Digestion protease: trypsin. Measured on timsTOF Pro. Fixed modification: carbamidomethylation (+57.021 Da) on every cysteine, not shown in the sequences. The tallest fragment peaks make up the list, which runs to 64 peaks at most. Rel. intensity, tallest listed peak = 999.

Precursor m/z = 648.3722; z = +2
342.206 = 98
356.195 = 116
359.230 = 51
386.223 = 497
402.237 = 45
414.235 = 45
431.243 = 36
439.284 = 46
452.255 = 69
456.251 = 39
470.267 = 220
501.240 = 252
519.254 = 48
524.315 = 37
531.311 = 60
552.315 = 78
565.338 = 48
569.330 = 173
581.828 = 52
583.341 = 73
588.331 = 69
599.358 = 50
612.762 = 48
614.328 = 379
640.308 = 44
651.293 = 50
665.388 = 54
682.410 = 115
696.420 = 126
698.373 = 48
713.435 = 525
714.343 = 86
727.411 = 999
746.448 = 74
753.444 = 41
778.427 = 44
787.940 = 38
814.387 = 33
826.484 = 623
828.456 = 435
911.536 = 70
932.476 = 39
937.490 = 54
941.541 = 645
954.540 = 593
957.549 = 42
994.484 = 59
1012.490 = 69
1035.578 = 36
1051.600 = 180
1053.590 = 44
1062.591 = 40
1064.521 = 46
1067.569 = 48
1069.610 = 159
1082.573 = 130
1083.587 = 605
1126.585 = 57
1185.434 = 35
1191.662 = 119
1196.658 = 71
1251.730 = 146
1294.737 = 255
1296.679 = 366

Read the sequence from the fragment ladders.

Precursor record: m/z 648.3722 | charge 2+ | neutral mass 1294.730 Da.

With water plus a proton (19.018) as the starting point, the y ladder from the C-terminus reads:
y ion 501.240: +482.222 = residues not identified by this step
y ion 614.328: +113.088 = L/I
y ion 727.411: +113.083 = L/I
y ion 826.484: +99.073 = V
y ion 954.540: +128.056 = Q
y ion 1083.587: +129.047 = E
y ion 1196.658: +113.071 = L/I
Remainder from the last y ion to MH+: 99.08 = V

Take a proton (1.007) as the start and read the b series from the N-terminus:
b ion 342.206: +341.199 = residues not identified by this step
b ion 470.267: +128.061 = Q
b ion 569.330: +99.063 = V
b ion 682.410: +113.080 = L/I

Partial sequence: VLEQVLL<gap 482.222>. Leu and Ile weigh the same, so both are written L.

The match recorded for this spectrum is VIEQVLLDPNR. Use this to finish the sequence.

482.222: DPNR, 482.224 by calculation
Calculated mass 1294.725 Da; observed 1294.730 Da.

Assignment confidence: 99%
Ion assignments:
342.206	b(3)+
452.255	b(4)-H2O+
470.267	b(4)+
501.240	y(4)+
569.330	b(5)+
614.328	y(5)+
665.388	b(6)-NH3+
682.410	b(6)+
727.411	y(6)+
826.484	y(7)+
954.540	y(8)+
1083.587	y(9)+
1196.658	y(10)+